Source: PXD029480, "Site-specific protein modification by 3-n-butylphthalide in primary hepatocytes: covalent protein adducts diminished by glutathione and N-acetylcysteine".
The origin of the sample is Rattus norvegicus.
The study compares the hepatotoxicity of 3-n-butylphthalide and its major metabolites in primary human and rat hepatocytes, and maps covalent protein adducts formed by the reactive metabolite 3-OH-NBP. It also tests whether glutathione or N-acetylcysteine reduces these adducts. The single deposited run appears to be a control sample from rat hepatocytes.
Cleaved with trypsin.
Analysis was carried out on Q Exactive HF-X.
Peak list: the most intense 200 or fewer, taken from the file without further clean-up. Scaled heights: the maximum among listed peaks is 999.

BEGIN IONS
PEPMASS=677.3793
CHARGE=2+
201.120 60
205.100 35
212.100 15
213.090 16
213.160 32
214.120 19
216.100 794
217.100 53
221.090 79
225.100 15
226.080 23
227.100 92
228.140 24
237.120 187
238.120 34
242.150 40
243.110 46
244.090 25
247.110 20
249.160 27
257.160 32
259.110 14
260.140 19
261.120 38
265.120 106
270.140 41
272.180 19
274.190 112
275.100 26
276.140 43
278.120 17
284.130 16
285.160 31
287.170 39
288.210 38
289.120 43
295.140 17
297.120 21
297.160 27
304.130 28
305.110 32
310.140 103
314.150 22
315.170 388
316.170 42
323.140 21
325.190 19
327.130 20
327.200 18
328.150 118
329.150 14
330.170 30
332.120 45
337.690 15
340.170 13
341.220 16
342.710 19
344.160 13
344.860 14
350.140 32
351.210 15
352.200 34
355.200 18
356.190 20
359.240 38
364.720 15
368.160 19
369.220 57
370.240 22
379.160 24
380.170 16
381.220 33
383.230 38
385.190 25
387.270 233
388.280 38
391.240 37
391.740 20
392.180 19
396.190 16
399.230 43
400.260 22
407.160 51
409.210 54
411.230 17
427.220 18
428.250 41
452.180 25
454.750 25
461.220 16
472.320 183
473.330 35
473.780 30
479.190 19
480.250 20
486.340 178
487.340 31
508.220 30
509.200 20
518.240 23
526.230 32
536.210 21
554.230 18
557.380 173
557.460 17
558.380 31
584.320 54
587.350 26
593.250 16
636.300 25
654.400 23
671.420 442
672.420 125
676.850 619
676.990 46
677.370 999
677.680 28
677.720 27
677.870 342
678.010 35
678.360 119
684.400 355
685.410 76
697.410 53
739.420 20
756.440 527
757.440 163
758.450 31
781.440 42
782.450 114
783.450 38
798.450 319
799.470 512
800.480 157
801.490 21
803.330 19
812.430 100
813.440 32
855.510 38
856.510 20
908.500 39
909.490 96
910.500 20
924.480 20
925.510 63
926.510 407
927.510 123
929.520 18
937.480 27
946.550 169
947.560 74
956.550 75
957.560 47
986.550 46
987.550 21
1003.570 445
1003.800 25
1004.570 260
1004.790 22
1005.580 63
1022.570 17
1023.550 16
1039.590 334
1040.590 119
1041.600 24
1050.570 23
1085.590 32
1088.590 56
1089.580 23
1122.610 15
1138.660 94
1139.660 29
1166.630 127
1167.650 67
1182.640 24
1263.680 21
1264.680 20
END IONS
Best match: TNVLQNPDLALR
Match probability: 99%
PTMs: none
Chemical formula: C58H100N18O19
Calculated mass: 1352.7412 Da
Matched intensity: 26%
Bonds covered: 8 of 11
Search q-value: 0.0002
Precursor neutral mass: 1352.744 Da
Ions assigned: b2 = 216.100; a3 = 287.170; b3-H2O = 297.160; b3 = 315.170; b3 13C = 316.170; NPD internal = 327.130; NVL internal = 327.200; VLQ internal = 341.220; y6(2+) = 342.710; LQN internal = 356.190; y3 = 359.240; b4-NH3 = 411.230; b4 = 428.250; y8-H2O(2+) = 454.750; y4 = 472.320; y5 = 587.350; y6 = 684.400; y7 = 798.450; y8-H2O = 908.500; y8-NH3 = 909.490; y8-NH3 13C = 910.500; y8 = 926.510; y8 13C = 927.510; y9-NH3 = 1022.570; y9 = 1039.590; y9 13C = 1040.590; y9 13C2 = 1041.600; y10 = 1138.660; y10 13C = 1139.660